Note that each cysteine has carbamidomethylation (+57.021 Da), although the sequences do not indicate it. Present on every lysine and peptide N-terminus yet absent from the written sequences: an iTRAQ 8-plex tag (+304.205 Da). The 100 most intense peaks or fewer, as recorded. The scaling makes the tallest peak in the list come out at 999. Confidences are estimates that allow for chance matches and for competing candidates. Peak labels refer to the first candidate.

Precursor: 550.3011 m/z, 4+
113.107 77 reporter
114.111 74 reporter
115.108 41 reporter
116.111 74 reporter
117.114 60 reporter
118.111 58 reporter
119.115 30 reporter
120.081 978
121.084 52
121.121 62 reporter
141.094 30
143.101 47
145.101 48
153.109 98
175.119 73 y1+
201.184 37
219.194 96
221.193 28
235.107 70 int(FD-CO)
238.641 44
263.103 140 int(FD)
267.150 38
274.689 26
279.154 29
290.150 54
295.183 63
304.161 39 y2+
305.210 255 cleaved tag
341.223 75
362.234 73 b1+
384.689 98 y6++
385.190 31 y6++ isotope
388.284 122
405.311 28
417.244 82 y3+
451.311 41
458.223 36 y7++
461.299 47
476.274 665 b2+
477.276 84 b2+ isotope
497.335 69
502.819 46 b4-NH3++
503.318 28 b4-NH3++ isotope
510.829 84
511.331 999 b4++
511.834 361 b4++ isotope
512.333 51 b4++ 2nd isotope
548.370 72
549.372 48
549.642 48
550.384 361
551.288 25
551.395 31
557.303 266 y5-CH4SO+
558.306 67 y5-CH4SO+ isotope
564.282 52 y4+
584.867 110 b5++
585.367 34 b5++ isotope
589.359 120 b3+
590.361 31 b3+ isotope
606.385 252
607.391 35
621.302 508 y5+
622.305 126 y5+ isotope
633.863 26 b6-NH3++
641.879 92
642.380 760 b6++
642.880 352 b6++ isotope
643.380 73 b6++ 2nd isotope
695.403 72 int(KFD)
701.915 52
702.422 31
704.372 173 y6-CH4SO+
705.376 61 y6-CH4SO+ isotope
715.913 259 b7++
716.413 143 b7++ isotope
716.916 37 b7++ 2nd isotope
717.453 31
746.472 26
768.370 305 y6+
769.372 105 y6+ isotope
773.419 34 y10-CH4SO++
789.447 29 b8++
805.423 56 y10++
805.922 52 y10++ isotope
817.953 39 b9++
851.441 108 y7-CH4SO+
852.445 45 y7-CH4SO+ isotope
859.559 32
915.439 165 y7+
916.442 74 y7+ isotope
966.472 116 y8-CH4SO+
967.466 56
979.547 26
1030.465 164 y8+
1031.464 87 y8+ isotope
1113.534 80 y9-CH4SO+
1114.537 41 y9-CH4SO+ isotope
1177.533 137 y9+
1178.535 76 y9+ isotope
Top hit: GNLKFDFFGM[Oxidation]LER - 99%
Calculated mass: 2197.1815 Da | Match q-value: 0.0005 | Source protein: CRAL-TRIO domain-containing protein (PTTT1_LOCUS11719, A0A8J9X0J1) | Protein positions: 299-311 | Residues whose order the peaks leave open: none

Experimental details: In terms of species, the sample is from Phaeodactylum tricornutum. Recorded for this sample: material: cells. The protein sample was treated with trypsin for digestion. The instrument in this experiment was LTQ Orbitrap Velos.